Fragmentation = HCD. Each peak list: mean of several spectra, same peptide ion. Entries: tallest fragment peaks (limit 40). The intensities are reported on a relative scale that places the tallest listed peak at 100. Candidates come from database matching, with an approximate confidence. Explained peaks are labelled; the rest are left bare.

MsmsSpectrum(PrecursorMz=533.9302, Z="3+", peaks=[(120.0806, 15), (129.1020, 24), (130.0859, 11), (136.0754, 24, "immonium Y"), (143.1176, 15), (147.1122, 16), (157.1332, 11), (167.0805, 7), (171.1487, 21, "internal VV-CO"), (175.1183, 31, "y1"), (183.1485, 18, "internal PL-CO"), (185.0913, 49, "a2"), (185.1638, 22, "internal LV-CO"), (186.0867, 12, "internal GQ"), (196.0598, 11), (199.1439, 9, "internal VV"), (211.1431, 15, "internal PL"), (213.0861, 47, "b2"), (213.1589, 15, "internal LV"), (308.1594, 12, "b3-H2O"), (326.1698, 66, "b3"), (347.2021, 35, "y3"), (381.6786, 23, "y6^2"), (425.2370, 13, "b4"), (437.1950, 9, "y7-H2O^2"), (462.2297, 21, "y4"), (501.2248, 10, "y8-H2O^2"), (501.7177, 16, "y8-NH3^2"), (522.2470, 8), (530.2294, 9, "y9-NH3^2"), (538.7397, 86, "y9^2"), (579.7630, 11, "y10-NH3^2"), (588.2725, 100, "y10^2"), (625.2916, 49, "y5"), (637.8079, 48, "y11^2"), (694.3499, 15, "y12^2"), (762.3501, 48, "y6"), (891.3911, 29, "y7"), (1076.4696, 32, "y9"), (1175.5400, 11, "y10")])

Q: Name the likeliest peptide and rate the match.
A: DPLVVGQEHYDTAR
Confidence: very high, 99%

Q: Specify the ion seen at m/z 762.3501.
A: What appears at m/z 762.3501 is y6, namely the last 6 residues (HYDTAR), charge 1+.

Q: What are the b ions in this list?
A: b2, b3 and b4.

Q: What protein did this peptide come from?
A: ATP synthase subunit beta (atpD, P0ABB4), residues 346 to 359.

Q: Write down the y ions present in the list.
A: y1, y3, y4, y5, y6, y7, y9, y10, y11 and y12.